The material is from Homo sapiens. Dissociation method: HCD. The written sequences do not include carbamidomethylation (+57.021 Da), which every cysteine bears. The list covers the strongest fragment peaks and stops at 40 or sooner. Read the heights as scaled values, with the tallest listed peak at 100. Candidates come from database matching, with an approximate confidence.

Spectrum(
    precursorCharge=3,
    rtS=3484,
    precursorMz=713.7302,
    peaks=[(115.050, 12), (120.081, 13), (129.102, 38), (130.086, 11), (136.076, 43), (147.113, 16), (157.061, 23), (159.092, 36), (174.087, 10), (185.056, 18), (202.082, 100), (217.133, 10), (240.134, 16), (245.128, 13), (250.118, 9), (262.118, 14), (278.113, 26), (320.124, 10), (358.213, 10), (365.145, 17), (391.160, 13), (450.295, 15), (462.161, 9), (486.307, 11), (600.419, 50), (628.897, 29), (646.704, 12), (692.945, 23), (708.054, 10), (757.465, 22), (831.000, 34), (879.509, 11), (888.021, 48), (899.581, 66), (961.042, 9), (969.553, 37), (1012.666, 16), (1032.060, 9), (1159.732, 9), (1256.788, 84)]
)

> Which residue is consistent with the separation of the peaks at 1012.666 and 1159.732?
For a gap of 147.066, the match is phenylalanine (F), with residue mass 147.068.

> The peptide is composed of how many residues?
The peptide is 17 residues long.

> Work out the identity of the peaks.
y_5	600.419
y_7 +WL	899.581
y_7++	450.295
y_8 +L	1012.666
y_9 +F	1159.732
y_10 +P	1256.788
y_10++	628.897
y_11++ +K	692.945
y_12++ +E	757.465
y_13++ +F	831.000
y_14++ +N	888.021
y_15++ +Y	969.553
y_15+++	646.704
b_2 +SN	202.082
b_3 +Y	365.145
y_14-NH3++	879.509
y_15-NH3++	961.042
b_2-NH3	185.056
b_4-NH3	462.161
a_2	174.087
parent-NH3+++	708.054
int PF-CO	217.133
int PF	245.128
int NY-CO	250.118
int NF	262.118
int NY	278.113
int PFL	358.213
int NFE	391.160
int KPFL	486.307
Imm-F	120.081
Imm-Y	136.076
Imm-W	159.092

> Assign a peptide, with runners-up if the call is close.
SNYNFEKPFLWLARKLI
ID confidence: 99%